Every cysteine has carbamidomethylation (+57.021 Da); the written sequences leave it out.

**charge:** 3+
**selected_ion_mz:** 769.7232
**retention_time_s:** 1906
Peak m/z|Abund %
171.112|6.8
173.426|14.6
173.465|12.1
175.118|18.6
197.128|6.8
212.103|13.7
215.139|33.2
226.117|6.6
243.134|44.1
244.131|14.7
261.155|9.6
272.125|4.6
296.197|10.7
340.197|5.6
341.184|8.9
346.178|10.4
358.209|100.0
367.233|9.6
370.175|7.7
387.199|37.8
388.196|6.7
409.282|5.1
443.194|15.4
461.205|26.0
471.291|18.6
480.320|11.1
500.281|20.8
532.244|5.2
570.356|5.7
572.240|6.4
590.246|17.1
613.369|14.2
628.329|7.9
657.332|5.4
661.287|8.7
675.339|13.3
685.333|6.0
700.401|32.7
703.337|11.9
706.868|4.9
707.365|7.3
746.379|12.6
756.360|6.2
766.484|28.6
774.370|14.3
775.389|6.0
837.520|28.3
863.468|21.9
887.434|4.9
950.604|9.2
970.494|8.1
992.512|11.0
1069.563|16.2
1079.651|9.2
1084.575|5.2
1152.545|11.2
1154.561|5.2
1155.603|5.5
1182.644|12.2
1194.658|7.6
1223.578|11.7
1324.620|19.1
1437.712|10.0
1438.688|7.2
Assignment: LEIDGVDKLTACEYSIIPDR
Confidence in the match: 50%
Runners-up: IEIDGVDKLTACEYSIIPDR [50%]
The sequence fits with Ile and with Leu.
Interpreted peaks (first sequence):
175.118  y1
215.139  a2
243.134  b2
272.125  internal DGV
370.175  y3-NH3
387.199  y3
500.281  y4
613.369  y5
700.401  y6
863.468  y7
992.512  y8
1084.575  b10
1152.545  y9
1155.603  b11
1223.578  y10
1324.620  y11
1437.712  y12

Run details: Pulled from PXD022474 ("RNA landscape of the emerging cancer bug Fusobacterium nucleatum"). The sample was sourced from Fusobacterium nucleatum subsp. nucleatum ATCC 23726. Recorded for this sample: strain: ATCC 23726. Cleaved with trypsin. Acquisition: HCD on Orbitrap Fusion.